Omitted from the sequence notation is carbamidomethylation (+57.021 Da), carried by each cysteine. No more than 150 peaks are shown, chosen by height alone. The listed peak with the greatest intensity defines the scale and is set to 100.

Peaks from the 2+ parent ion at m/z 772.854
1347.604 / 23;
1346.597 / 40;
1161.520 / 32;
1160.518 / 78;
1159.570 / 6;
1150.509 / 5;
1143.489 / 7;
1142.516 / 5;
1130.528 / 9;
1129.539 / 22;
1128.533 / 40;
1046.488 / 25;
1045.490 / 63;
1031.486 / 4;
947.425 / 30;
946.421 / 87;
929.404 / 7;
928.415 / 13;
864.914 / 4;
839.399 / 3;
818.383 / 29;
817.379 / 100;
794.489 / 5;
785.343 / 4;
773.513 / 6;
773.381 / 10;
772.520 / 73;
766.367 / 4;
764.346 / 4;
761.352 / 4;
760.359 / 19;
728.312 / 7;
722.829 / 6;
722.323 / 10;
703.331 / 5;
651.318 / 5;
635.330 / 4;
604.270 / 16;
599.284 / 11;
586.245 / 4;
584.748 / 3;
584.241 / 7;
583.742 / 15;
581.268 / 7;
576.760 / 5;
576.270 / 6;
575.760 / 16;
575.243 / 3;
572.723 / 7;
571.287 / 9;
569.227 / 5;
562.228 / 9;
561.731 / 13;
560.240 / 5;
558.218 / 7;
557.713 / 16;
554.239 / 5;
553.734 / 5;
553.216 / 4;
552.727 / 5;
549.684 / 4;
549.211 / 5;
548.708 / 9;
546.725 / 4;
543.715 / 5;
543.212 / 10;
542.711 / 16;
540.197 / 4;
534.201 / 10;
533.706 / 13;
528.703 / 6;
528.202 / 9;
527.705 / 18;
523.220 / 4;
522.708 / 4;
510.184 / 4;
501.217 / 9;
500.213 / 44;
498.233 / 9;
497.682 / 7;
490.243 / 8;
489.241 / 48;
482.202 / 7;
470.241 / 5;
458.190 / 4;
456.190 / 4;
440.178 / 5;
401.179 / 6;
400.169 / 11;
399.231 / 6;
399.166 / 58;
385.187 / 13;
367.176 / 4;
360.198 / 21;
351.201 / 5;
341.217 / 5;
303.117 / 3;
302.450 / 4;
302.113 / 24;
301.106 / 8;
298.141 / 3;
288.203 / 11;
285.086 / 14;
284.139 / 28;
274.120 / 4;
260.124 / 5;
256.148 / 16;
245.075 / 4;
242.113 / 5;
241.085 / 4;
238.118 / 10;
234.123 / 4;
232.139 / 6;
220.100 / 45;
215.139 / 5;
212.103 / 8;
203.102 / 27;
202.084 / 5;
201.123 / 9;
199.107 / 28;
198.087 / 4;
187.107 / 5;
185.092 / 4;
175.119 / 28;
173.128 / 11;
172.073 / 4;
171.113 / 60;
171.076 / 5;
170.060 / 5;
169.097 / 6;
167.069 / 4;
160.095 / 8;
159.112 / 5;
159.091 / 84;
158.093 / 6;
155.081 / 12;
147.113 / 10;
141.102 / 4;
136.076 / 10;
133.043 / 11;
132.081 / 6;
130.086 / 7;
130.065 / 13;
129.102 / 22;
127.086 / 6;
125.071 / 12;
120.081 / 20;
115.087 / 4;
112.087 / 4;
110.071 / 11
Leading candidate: TPWDVEGGVDEQGR, probability 0.99
Theoretical neutral mass: 1543.6903 Da
Bond coverage: 13 of 13
Taxon: Saccharomyces cerevisiae
Neutral mass: 1543.693 Da
Annotated peaks: 112.087 imm(R-NH3); 158.093 y1-NH3; 159.091 imm(W); 160.095 imm(W) iso1; 171.113 a2; 175.119 y1; 199.107 b2; 232.139 y2; 245.075 internal DE; 274.120 internal WD-CO; 284.139 internal PW; 302.113 internal WD; 303.117 internal WD iso1; 360.198 y3; 367.176 b3-H2O; 385.187 b3; 399.166 internal PWD; 400.169 internal PWD iso1; 401.179 internal WDV; 482.202 b4-H2O; 489.241 y4; 490.243 y4 iso1; 498.233 internal PWDV; 500.213 b4; 501.217 b4 iso1; 571.287 a5; 581.268 b5-H2O; 599.284 b5; 604.270 y5; 703.331 y6; 722.323 y13 2+; 722.829 y13 2+ iso1; 760.359 y7; 764.346 parent-NH3 2+; 785.343 b7; 817.379 y8; 818.383 y8 iso1; 928.415 y9-H2O; 929.404 y9-NH3; 946.421 y9; 947.425 y9 iso1; 1045.490 y10; 1046.488 y10 iso1; 1142.516 y11-H2O; 1143.489 y11-NH3; 1160.518 y11; 1161.520 y11 iso1; 1346.597 y12; 1347.604 y12 iso1

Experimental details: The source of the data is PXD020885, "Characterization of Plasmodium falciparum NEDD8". Organism(s): Saccharomyces cerevisiae. Conditions of this sample: strain: BY4741; material: anti-HA immunoprecipitate of cell lysate; genotype: rub1 deletion expressing HA-tagged P. falciparum NEDD8; treatment: anti-HA immunoprecipitation; medium: YPD; extract: in-gel tryptic digest. The proteins had been digested by trypsin. Acquisition: HCD on Q Exactive HF.